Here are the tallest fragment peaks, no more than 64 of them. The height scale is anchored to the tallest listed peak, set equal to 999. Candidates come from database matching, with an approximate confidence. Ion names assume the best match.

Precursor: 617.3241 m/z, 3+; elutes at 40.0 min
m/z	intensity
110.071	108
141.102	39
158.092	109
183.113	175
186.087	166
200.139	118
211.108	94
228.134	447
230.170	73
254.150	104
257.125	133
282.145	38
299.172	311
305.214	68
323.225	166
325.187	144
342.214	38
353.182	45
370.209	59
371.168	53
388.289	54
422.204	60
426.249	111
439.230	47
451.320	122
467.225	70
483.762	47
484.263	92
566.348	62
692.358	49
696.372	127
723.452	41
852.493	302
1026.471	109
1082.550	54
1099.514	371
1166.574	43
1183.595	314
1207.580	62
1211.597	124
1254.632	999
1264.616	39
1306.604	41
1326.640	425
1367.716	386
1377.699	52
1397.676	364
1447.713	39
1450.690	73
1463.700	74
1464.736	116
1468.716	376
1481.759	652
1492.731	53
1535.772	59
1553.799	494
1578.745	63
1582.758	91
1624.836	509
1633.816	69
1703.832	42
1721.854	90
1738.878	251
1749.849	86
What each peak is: y1 +K(+304.21) (451.320), y2 +D (566.348), y4 2+ +ER (426.249), y5 2+ +D (483.762), b2 +IN (228.134), b3 +A (299.172), b4 +A (370.209), b2-NH3 (211.108), b3-NH3 (282.145), b4-NH3 (353.182), b5-NH3 (467.225), a2 (200.139), a4 (342.214), intact tag (305.214)
Shortlist:
  INAANIATDDERDK(+304.21), strong
Cleavages seen: 7 of 13 | Order not fixed by the main ion series: I1-N2, N5-D9, E11-R12

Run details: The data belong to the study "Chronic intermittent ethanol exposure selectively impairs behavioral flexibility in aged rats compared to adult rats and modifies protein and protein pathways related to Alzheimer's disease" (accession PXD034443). The sample analysed here came from Rattus norvegicus. Recorded for this sample: material: hippocampus; time: young adult (8 weeks old at start); tmt mix: ethanol gavage and water gavage rats; fraction: 7. Digestion protease: trypsin. The data come from Q Exactive HF.